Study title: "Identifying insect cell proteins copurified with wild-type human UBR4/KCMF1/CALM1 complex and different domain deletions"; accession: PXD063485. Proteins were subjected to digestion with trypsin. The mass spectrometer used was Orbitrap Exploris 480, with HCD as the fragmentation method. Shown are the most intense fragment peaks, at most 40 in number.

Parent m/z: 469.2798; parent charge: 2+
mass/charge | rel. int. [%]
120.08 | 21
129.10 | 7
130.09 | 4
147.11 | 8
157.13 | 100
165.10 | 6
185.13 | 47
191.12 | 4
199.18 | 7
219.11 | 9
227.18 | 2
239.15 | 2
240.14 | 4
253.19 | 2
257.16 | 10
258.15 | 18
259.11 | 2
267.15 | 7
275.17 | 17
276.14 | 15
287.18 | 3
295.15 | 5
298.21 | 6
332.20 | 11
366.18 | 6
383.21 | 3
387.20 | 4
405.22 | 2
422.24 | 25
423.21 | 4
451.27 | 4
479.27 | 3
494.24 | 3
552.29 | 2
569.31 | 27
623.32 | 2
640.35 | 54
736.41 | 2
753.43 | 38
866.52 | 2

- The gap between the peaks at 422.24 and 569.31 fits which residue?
  The step is 147.07; phenylalanine (F) has residue mass 147.07 and matches it.

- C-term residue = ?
  K, that is, lysine.

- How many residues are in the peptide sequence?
  8 residues in total.

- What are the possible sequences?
  ALIAFFQK, confident, 99%

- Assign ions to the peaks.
  120.08	imm F
129.10	y(1)-H2O
130.09	y(1)-NH3
147.11	y(1)
157.13	a(2)
185.13	b(2)
191.12	internal-AF-CO
199.18	internal-LI-CO
219.11	internal-AF
227.18	internal-LI
257.16	y(2)-H2O
258.15	y(2)-NH3
267.15	internal-FF-CO
275.17	y(2)
276.14	internal-FQ
295.15	internal-FF
298.21	b(3)
332.20	internal-IAF
366.18	internal-AFF
405.22	y(3)-NH3
422.24	y(3)
423.21	internal-FFQ
479.27	internal-IAFF
494.24	internal-AFFQ
552.29	y(4)-NH3
569.31	y(4)
623.32	y(5)-NH3
640.35	y(5)
736.41	y(6)-NH3
753.43	y(6)
866.52	y(7)

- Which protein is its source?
  Small ribosomal subunit protein uS9 (LOC113500369, A0A7E5W8Z9), residues 103 to 110.

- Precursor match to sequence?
  Theoretical m/z 469.2789; mass error +1.9 ppm.

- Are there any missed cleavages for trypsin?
  It has none.